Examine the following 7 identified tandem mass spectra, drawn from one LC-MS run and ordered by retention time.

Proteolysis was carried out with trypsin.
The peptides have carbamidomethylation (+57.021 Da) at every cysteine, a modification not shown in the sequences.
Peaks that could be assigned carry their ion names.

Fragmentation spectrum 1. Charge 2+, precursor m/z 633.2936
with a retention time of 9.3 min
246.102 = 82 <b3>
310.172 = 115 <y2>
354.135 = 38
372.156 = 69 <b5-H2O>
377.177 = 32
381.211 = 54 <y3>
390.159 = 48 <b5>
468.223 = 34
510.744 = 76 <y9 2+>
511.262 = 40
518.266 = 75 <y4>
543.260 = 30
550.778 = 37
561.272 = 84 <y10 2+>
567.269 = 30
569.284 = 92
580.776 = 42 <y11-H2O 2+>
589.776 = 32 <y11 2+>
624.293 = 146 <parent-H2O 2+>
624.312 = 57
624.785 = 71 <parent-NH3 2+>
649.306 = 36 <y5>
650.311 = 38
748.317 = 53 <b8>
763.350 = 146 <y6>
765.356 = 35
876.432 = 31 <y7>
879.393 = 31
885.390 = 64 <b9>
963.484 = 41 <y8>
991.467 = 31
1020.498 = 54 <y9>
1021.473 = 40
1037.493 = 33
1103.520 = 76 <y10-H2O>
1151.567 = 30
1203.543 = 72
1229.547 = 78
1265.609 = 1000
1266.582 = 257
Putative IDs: {"SGTGSLNMHAYK": 0.99}

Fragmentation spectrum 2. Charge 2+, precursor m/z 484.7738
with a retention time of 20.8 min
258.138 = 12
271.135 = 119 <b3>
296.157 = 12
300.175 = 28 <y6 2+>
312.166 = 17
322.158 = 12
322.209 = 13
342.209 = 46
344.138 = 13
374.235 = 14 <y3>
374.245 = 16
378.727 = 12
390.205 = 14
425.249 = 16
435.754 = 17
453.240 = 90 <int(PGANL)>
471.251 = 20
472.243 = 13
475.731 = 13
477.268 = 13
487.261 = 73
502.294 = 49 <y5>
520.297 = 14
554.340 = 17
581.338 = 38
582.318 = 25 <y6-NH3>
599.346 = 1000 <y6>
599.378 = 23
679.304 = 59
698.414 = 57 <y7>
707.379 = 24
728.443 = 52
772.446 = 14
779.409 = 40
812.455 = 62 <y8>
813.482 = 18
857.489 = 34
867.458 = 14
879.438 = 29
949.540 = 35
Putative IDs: {"GVNVPGANLK": 0.99}

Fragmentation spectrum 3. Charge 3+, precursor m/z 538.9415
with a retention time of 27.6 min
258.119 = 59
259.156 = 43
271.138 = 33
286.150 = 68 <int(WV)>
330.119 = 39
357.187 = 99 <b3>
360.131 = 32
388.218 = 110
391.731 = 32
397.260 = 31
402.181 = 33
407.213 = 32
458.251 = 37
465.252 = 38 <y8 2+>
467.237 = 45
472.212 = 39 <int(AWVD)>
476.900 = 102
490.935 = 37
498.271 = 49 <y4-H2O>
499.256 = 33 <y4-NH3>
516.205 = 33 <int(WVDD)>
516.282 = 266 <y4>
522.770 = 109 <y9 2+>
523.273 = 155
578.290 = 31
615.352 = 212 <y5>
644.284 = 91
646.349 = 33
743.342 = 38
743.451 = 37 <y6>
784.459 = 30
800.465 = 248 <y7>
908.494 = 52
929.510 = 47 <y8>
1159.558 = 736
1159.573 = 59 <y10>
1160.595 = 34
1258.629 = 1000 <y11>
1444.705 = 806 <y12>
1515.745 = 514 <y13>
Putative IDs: {"VAWVDDEGKVQVNR": 0.99}

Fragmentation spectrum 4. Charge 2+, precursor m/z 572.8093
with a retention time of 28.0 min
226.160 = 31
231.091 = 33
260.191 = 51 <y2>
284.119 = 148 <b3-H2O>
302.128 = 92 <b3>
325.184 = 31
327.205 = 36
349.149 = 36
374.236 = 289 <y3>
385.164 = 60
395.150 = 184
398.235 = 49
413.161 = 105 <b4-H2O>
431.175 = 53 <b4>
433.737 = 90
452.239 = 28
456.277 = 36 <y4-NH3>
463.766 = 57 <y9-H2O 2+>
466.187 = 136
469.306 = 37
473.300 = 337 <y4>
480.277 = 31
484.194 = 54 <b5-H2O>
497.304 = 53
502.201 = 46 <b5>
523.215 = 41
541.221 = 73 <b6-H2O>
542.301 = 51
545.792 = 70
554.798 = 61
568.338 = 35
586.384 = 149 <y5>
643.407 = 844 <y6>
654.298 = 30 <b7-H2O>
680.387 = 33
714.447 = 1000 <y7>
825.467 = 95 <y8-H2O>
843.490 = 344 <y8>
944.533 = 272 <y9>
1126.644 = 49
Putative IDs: {"EATEAGLVNLK": 0.99}

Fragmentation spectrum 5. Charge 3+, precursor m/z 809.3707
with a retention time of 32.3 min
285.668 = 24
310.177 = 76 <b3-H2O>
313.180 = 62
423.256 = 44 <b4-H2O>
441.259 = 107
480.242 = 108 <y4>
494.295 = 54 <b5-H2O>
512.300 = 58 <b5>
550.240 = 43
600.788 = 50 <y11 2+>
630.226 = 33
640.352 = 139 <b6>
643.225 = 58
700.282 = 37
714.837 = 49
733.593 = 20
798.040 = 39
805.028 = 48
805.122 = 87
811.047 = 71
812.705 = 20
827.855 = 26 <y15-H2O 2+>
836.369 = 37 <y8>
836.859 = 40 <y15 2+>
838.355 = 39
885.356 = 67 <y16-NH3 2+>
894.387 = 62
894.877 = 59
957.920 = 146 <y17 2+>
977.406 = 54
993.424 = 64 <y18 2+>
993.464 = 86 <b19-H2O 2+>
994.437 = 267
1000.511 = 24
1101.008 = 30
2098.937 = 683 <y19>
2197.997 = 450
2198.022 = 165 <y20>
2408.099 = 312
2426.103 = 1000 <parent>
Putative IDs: {"EVVLAQNENDNNLHSGPDGFEK": 0.90}

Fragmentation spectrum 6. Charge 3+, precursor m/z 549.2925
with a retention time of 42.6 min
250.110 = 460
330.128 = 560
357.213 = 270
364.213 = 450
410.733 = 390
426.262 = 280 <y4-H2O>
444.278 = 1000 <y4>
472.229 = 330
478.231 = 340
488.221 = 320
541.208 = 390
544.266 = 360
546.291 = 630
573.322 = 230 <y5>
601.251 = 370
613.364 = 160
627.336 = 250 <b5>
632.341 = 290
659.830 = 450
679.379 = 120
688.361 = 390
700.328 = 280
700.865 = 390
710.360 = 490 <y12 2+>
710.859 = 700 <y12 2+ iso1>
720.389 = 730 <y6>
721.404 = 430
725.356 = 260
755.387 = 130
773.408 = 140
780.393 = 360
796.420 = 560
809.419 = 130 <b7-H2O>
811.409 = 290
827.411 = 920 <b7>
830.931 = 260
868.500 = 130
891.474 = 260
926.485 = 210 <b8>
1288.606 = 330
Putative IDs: {"LIERDAEVFEPLSK": 0.90}

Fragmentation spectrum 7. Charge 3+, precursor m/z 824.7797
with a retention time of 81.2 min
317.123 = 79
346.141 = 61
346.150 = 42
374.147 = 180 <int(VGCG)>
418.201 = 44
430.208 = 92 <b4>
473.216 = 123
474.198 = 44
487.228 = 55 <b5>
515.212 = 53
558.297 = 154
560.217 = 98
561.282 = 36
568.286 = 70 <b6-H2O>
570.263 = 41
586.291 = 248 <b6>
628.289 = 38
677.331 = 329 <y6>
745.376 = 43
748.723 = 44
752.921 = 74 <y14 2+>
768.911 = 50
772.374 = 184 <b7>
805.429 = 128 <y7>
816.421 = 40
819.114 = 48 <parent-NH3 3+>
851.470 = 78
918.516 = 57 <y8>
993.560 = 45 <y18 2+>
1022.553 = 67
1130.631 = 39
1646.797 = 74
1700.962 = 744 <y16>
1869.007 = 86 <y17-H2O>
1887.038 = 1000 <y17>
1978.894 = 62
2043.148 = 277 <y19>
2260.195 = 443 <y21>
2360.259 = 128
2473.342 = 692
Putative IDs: {"IVGCGVWPVTVATTLLKPGGYQR": 0.90}